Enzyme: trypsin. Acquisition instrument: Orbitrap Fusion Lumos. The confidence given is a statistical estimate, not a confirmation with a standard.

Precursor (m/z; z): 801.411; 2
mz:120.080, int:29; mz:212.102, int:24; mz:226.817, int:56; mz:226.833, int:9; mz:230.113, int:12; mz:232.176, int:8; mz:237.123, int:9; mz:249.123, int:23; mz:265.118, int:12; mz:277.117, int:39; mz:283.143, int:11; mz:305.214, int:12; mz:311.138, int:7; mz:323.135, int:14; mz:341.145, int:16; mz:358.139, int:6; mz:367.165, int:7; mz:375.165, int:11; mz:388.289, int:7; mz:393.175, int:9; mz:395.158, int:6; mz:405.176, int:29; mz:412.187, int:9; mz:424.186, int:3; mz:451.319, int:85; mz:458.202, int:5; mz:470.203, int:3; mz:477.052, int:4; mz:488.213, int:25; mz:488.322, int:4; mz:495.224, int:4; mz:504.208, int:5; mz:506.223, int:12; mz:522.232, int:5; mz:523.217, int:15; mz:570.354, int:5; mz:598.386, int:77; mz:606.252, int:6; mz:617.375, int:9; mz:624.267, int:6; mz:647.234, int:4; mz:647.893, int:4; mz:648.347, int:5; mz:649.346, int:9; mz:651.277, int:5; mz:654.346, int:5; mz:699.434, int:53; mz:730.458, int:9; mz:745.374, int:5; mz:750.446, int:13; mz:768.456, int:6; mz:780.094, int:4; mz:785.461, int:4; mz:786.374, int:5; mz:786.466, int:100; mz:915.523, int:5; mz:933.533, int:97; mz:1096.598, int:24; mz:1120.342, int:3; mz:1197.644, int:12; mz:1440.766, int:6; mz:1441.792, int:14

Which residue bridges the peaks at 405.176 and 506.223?
The peaks are 101.047 apart, matching threonine (T) with residue mass 101.048.

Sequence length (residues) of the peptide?
Residue count: 10.

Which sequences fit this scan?
1) FEQTYFSTFK(tmtpro) (prob. 99%)

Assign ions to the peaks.
ion	m/z
y4	786.466
y5	933.533
y1	451.319
y2	598.386
y3	699.434
b2	277.117
b3	405.176
immonium F	120.080
b4-H2O	488.213
internal QT-H2O	212.102
y6	1096.598
a2	249.123
b4	506.223
whole tag	305.214
internal QT	230.113
internal TY	265.118
y7	1197.644
internal YF-CO	283.143
internal QTY-H2O	375.165
internal TY-CO	237.123
internal TYF	412.187
internal QTY	393.175
internal YF	311.138
y4-H2O	768.456
y5-H2O	915.523
b5-H2O	651.277
y8-H2O++	654.346

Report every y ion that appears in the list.
y1, y2, y3, y4, y5, y6 and y7.

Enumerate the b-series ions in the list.
b2, b3 and b4.

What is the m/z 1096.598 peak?
That peak, m/z 1096.598, is y6: the last 6 residues (YFSTFK), charge 1+.

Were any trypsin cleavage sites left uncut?
No missed sites.